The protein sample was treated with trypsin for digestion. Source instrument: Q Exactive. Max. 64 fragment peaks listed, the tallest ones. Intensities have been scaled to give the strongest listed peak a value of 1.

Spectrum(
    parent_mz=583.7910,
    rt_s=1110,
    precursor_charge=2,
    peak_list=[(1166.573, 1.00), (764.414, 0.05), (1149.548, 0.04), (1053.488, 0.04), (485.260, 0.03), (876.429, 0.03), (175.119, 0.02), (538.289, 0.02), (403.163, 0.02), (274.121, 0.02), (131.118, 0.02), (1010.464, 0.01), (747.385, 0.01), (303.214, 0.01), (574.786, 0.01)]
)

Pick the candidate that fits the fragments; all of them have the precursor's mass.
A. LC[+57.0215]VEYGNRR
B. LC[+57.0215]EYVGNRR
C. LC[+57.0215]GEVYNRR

Choose B, LC[+57.0215]EYVGNRR.

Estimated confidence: 0.99
Annotation:
* 175.119 = y1+
* 764.414 = y6+
* 1053.488 = y8+
* 274.121 = b2+
* 403.163 = b3+
* 485.260 = y4-NH3+
* 747.385 = y6-NH3+
* 876.429 = y7-NH3+
* 574.786 = parent-H2O++
* 1166.573 = parent+